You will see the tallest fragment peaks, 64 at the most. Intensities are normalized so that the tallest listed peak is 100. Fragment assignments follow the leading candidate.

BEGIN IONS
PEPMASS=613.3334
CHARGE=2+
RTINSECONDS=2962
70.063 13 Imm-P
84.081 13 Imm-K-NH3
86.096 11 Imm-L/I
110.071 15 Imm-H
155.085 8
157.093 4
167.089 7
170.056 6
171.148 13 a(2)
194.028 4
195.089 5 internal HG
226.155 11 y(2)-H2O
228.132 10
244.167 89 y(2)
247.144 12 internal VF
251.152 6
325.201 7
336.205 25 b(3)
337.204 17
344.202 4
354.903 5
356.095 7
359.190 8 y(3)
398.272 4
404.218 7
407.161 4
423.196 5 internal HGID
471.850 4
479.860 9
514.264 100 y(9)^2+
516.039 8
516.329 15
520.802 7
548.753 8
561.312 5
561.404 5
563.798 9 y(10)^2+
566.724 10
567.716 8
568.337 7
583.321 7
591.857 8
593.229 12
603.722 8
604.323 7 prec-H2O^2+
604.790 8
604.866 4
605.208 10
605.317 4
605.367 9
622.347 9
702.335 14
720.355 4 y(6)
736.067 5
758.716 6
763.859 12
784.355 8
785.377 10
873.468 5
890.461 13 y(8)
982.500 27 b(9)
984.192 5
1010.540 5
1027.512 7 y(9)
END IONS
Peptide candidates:
  VVHGIDVFDPK - 0.99
Elemental formula: C57H88N14O16
Mass error: +1.6 ppm
Share of listed intensity explained: 54%
Bond coverage: 6 of 10
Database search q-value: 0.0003
Order taken from the database: G4-I5, D6-F8, P10-K11

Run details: Taxon: Morus alba. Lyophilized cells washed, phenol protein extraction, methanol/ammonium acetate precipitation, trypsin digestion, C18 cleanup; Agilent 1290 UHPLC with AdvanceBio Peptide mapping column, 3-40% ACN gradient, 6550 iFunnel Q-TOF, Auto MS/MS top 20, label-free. Sample details: material: suspension culture cells; extract: total protein, phenol extraction, tryptic digest; time: 48 h. Digestion protease: trypsin. For these measurements the instrument was 6550 iFunnel Q-TOF LC/MS and fragmentation was done by CID.